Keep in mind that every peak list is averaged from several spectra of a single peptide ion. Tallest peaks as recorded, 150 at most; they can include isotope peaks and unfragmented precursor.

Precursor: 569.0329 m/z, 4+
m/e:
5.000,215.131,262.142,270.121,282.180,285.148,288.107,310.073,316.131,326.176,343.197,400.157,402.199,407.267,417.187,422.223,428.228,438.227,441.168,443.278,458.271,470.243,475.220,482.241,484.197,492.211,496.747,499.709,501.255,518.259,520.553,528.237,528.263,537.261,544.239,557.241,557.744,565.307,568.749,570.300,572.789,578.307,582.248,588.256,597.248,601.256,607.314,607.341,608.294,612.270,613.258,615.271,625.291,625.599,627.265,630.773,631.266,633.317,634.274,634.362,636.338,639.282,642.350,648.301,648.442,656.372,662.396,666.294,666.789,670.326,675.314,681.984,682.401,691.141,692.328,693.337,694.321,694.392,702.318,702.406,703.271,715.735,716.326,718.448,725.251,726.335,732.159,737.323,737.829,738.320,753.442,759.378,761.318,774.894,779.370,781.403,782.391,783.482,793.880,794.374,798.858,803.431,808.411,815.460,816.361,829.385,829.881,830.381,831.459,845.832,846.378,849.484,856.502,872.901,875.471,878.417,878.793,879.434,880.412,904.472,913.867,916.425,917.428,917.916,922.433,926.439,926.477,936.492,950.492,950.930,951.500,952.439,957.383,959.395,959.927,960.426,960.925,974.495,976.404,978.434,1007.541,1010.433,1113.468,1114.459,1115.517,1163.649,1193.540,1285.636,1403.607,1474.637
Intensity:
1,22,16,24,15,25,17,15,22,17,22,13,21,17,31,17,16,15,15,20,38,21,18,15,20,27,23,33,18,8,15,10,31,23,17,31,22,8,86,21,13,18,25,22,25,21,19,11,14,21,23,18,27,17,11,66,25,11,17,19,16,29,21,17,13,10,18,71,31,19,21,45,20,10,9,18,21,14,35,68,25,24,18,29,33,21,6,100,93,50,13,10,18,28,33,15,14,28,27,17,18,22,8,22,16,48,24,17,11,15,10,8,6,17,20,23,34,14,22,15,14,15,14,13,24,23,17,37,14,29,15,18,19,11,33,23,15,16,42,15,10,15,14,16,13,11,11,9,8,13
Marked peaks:
m/z 262.142: y2
m/z 343.197: SAIA internal
m/z 400.157: FHD internal
m/z 528.237: y4
m/z 557.241: y8²⁺
m/z 557.744: y8²⁺ isotope
m/z 630.773: y9²⁺
m/z 631.266: y9²⁺ isotope
m/z 666.294: y10²⁺
m/z 666.789: y10²⁺ isotope
m/z 675.314: y5
m/z 737.323: y12²⁺
m/z 737.829: y12²⁺ isotope
m/z 738.320: y12²⁺ 2nd isotope
m/z 793.880: y13²⁺
m/z 794.374: y13²⁺ isotope
m/z 829.385: y14²⁺
m/z 829.881: y14²⁺ isotope
m/z 830.381: y14²⁺ 2nd isotope
m/z 872.901: y15²⁺
m/z 916.425: y16²⁺
m/z 950.930: y17-H2O²⁺
m/z 959.395: y7-NH3
m/z 959.927: y17²⁺
m/z 960.426: y17²⁺ isotope
m/z 960.925: y17²⁺ 2nd isotope
m/z 976.404: y7
m/z 1113.468: y8
m/z 1114.459: y8 isotope
What it could be:
1. LVAASSSAIAAAFHDWFHESR | very high, 99%
Monoisotopic mass: 2272.1025 Da | Backbone bonds with an ion: 13 of 20 | Residues the ladder does not order: L1-A4, D15-W16, H18-E19, S20-R21

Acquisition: Derived from Zea mays. These are CID spectra.